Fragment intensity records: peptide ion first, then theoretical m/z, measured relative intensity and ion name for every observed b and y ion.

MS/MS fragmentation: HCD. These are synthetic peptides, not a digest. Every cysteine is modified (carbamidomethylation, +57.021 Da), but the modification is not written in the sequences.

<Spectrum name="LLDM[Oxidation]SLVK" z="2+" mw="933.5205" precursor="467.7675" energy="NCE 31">
<mz_array>147.1128 227.1754 246.1812 359.2653 411.2255 446.2973 576.2698 593.3327 708.3597 821.4437</mz_array>
<intensity_array>15 20 10 5 4 7 6 16 100 49</intensity_array>
<ion>"y1" "b2" "y2" "y3" "y7^2+" "y4" "b5" "y5" "y6" "y7"</ion>
</Spectrum>

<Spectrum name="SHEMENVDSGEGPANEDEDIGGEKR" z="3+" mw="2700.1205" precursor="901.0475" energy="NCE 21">
<mz_array>225.0982 880.3901 1174.5007 1239.0221</mz_array>
<intensity_array>100 50 50 100</intensity_array>
<ion>"b2" "y17^2+" "y22^2+" "y23^2+"</ion>
</Spectrum>

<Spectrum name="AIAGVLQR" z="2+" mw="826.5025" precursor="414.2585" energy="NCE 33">
<mz_array>175.1190 185.1284 256.1656 303.1775 313.1870 416.2616 515.3300 572.3515 643.3886</mz_array>
<intensity_array>12 19 1 4 1 13 5 30 100</intensity_array>
<ion>"y1" "b2" "b3" "y2" "b4" "y3" "y4" "y5" "y6"</ion>
</Spectrum>

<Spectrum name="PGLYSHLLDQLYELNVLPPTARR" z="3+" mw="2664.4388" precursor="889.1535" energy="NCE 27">
<mz_array>155.0815 175.1190 268.1656 349.2088 431.2289 518.2609 568.8486 619.3324 655.3198 697.4104 765.3854 768.4039 810.4944 821.9274 835.4728 878.9489 881.4880 892.9863 928.4831 949.5283 996.5149 1006.0704 1074.5999 1118.1158 1124.5735 1199.6475 1256.1896 1284.7003</mz_array>
<intensity_array>20 12 54 38 18 22 16 8 38 30 11 45 11 12 78 17 18 45 22 99 42 87 91 100 8 59 12 12</intensity_array>
<ion>"b2" "y1" "b3" "y6^2+" "b4" "b5" "y10^2+" "b11^2+" "b6" "y6" "b13^2+" "b7" "y7" "b14^2+" "y14^2+" "b15^2+" "b8" "y15^2+" "b16^2+" "y16^2+" "b9" "y17^2+" "y18^2+" "y19^2+" "b10" "y20^2+" "y21^2+" "y22^2+"</ion>
</Spectrum>

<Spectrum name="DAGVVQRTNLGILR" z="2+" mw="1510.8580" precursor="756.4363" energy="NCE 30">
<mz_array>175.1190 187.0713 244.0928 288.2030 343.1612 442.2296 458.3085 556.2964 571.3926 585.3593 663.4042 685.4355 698.9228 786.4832 941.4799 1111.5854 1224.6696 1337.7535</mz_array>
<intensity_array>16 1 8 2 8 2 2 2 1 1 2 2 100 6 1 3 4 5</intensity_array>
<ion>"y1" "b2" "b3" "y2" "b4" "b5" "y4" "b11^2+" "y5" "y10^2+" "y12^2+" "y6" "y13^2+" "y7" "b9" "b11" "b12" "b13"</ion>
</Spectrum>

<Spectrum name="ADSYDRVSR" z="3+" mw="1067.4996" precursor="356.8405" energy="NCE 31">
<mz_array>175.1190 187.0713 259.1639 262.1510 316.6774 361.2194 398.2090 441.7250 499.2385</mz_array>
<intensity_array>24 10 28 5 7 7 12 100 59</intensity_array>
<ion>"y1" "b2" "y4^2+" "y2" "y5^2+" "y3" "y6^2+" "y7^2+" "y8^2+"</ion>
</Spectrum>

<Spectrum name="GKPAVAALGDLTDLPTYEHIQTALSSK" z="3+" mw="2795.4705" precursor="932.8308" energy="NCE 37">
<mz_array>147.1128 186.1237 234.1448 283.1765 321.1768 354.2136 424.2478 434.2609 453.2820 492.7773 505.2980 524.3191 595.3562 606.3457 638.8303 708.4403 734.4043 737.8804 794.4225 847.4883 880.4887 984.5472 993.5728 1113.5898 1172.6052 1209.6473 1276.6532 1322.7314 1377.7009 1474.7537 1587.8376 1702.8646 1803.9124</mz_array>
<intensity_array>40 75 57 17 98 19 28 30 25 17 40 19 19 40 13 21 62 45 19 53 19 64 8 32 8 21 19 11 23 100 13 8 9</intensity_array>
<ion>"y1" "b2" "y2" "b3" "y3" "b4" "y8^2+" "y4" "b5" "y9^2+" "y5" "b6" "b7" "y6" "y11^2+" "b8" "y7" "y13^2+" "y14^2+" "y8" "b10" "y9" "b11" "y10" "y22^2+" "b13" "y11" "b14" "y12" "y13" "y14" "y15" "y16"</ion>
</Spectrum>

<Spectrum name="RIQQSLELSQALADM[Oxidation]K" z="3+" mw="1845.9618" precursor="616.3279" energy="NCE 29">
<mz_array>147.1128 263.6584 270.1924 294.1482 297.1518 307.1745 363.7165 396.6996 398.2510 409.1751 428.2378 440.2157 480.2122 484.7798 496.7577 526.3096 528.2958 592.3251 593.2963 613.3416 627.8437 664.3334 684.3857 726.4257 792.3920 855.4683 879.4241 968.5524 992.5081 1055.5844 1121.5507 1183.6429 1254.6801</mz_array>
<intensity_array>8 2 2 23 2 7 6 2 8 17 17 5 35 12 3 11 13 3 41 27 27 45 2 34 19 100 35 27 11 10 5 4 3</intensity_array>
<ion>"y1" "b4^2+" "b2" "y2" "y5^2+" "b5^2+" "b6^2+" "y7^2+" "b3" "y3" "b7^2+" "y8^2+" "y4" "b8^2+" "y9^2+" "b4" "b9^2+" "b10^2+" "y5" "b5" "b11^2+" "y6" "b12^2+" "b6" "y7" "b7" "y8" "b8" "y9" "b9" "y10" "b10" "b11"</ion>
</Spectrum>

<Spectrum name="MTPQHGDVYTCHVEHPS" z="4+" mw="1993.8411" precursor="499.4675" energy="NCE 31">
<mz_array>106.0499 203.1026 233.0954 340.1616 353.1694 433.1847 433.6949 469.2041 483.7085 513.2211 555.9073 565.2402 565.7504 568.2725 588.2582 598.2559 614.7744 621.9408 700.7986 705.3315 763.8294 769.3281 833.3574 865.3621 866.3825 966.4098 1129.4731 1130.4935 1400.5900</mz_array>
<intensity_array>6 100 28 6 5 3 2 8 5 10 2 8 5 10 50 5 5 15 13 7 2 25 3 4 2 4 1 2 1</intensity_array>
<ion>"y1" "y2" "b2" "y3" "y6^2+" "y7^2+" "b8^2+" "y4" "y8^2+" "y13^3+" "y14^3+" "y9^2+" "b10^2+" "y5" "y15^3+" "b15^3+" "y10^2+" "y16^3+" "y12^2+" "y6" "b13^2+" "y13^2+" "y14^2+" "y7" "b8" "y8" "y9" "b10" "y12"</ion>
</Spectrum>

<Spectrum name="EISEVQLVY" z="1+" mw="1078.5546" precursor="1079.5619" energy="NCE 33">
<mz_array>182.0812 243.1339 281.1496 330.1660 459.2086 558.2770 686.3356 799.4196 898.4880</mz_array>
<intensity_array>11 51 22 34 100 86 96 59 7</intensity_array>
<ion>"y1" "b2" "y2" "b3" "b4" "b5" "b6" "b7" "b8"</ion>
</Spectrum>

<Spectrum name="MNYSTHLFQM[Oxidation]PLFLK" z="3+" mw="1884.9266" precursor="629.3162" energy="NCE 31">
<mz_array>147.1128 246.0907 260.1969 309.2047 407.2653 409.1540 561.7555 617.4021 645.3574 695.8812 739.3972 764.4375 820.9289 877.9504 892.4961 1039.5645 1152.6486</mz_array>
<intensity_array>49 100 44 7 40 5 7 83 35 16 41 29 48 44 25 60 25</intensity_array>
<ion>"y1" "b2" "y2" "y5^2+" "y3" "b3" "b9^2+" "y5" "y10^2+" "y11^2+" "y12^2+" "y6" "y13^2+" "y14^2+" "y7" "y8" "y9"</ion>
</Spectrum>